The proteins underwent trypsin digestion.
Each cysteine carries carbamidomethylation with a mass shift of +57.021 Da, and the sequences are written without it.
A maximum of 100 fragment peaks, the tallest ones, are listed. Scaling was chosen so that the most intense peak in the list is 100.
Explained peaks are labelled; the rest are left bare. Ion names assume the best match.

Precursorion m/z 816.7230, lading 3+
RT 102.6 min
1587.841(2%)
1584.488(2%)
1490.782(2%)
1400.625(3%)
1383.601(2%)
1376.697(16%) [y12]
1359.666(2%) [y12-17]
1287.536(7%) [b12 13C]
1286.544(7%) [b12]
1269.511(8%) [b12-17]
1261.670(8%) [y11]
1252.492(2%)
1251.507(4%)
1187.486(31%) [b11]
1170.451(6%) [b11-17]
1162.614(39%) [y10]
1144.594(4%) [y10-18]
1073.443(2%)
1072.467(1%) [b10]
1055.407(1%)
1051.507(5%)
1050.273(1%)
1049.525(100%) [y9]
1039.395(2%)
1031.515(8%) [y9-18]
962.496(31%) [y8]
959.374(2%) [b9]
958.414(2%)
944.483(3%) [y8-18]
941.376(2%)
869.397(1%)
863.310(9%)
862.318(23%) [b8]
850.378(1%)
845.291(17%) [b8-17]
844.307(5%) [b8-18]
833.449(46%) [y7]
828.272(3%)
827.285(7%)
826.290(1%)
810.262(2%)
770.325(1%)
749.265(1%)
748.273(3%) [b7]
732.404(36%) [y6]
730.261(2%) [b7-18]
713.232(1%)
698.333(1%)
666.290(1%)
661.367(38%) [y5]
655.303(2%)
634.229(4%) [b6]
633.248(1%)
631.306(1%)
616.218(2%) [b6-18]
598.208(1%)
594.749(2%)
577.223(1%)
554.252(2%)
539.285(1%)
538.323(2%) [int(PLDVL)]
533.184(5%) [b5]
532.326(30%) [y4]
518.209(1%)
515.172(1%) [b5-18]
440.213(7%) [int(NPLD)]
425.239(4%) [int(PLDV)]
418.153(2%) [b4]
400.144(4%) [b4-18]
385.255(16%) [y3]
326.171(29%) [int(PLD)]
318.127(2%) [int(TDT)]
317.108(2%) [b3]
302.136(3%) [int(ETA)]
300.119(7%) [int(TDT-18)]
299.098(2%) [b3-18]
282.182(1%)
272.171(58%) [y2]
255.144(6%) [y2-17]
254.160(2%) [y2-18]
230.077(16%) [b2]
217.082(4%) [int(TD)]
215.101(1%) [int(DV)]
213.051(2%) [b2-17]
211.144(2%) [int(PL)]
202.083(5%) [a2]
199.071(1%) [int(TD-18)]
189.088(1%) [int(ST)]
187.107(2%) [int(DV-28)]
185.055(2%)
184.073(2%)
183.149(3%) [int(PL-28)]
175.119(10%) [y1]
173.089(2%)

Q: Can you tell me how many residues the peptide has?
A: Peptide length = 22 residues.

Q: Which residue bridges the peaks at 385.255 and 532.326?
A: With a residue mass of 147.068, phenylalanine (F) matches the gap of 147.071.

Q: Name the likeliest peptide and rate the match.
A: NDSTDTNNPLDVLSETAEFIPR
Match confidence: almost certain
Not ruled out: none in contention

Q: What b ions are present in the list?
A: b2, b3, b4, b5, b6, b7, b8, b9, b10, b11 and b12.